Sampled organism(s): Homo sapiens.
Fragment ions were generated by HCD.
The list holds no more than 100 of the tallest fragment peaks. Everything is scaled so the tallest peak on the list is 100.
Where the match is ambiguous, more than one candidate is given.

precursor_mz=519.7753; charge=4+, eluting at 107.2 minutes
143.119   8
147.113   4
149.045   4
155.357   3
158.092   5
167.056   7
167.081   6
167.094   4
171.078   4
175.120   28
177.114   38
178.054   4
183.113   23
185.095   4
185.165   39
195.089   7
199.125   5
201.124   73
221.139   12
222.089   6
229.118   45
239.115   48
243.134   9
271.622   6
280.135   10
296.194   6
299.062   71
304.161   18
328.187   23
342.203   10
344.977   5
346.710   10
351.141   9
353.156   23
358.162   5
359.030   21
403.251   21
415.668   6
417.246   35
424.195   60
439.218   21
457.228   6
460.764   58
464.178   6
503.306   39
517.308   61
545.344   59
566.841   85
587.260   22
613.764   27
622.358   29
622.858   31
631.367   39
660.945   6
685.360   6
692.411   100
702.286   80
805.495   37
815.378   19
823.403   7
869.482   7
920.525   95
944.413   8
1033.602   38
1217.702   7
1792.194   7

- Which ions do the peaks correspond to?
  y5: 692.41
y7: 920.53
y9++: 566.84
b6: 702.29
int(DL-CO): 201.12
y8++: 517.31
b4: 424.20
y4: 545.34
y7++: 460.76
b2: 239.12
int(DL): 229.12
y10++: 631.37
y8: 1033.60
y6: 805.50
y3: 417.25
y10-H2O++ iso1: 622.86
y10-H2O++: 622.36
y1: 175.12
b3: 353.16
int(VID): 328.19
b5: 587.26
y6++: 403.25
b7: 815.38
y2: 304.16
int(LEV): 342.20
y5++: 346.71
int(LE): 243.13
b8: 944.41
int(NAYD): 464.18
int(DLEV): 457.23
int(DLE): 358.16
y1-NH3: 158.09

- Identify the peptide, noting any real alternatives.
  THNAYDLEVIDIFKIER (prob. 0.99)

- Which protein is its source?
  Poly [ADP-ribose] polymerase 1 (PARP1, P09874), residues 825 to 841.

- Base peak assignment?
  m/z 692.411 corresponds to y5, i.e. the last 5 residues (FKIER), charge 1+.